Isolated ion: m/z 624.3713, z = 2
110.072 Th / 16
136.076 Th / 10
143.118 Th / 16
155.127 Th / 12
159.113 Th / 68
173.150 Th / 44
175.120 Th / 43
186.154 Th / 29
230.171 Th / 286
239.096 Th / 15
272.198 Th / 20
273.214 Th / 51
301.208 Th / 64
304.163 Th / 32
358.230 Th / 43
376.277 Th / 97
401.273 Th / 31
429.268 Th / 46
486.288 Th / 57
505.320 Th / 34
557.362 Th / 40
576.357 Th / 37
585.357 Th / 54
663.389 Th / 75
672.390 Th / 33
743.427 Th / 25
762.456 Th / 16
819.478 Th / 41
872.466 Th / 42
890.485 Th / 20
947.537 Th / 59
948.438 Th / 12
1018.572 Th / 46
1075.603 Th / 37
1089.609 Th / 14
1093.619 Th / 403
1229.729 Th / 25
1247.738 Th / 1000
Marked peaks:
m/z 230.171: cleaved tag
m/z 273.214: a1
m/z 301.208: b1
m/z 358.230: b2
m/z 376.277: y1
m/z 401.273: a3
m/z 429.268: b3
m/z 486.288: b4
m/z 505.320: y2
m/z 557.362: a5
m/z 576.357: y3
m/z 585.357: b5
m/z 663.389: y4
m/z 672.390: b6
m/z 743.427: b7
m/z 762.456: y5
m/z 819.478: y6
m/z 872.466: b8
m/z 947.537: y8
m/z 1247.738: p
Top hit: [TMT6plex]-AGAGVSAEK[TMT6plex], secure
Mods: a TMT 6/10/11-plex tag on the N-terminus and a TMT 6/10/11-plex tag on K9 | Chemical formula: C48[13C]8H96N12[15N]2O17 | Calculated mass: 1246.7287 Da | Mass error: -0.5 ppm | Intensity explained: 71% | Cleavages seen: 8 of 8 | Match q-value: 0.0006 | From protein: Protein RecA (recA, Q0KE78) | Location: 6-14 | Organism: Cupriavidus necator | Precursor neutral mass: 1246.728 Da | Residues whose order the peaks leave open: none

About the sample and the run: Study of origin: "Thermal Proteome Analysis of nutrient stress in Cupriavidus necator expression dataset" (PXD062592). The sample is from Cupriavidus necator H16. The protease used was trypsin. Measured on Q Exactive. These are deconvoluted peaks, so an ion of higher charge, the precursor included, can appear at its 1+ m/z.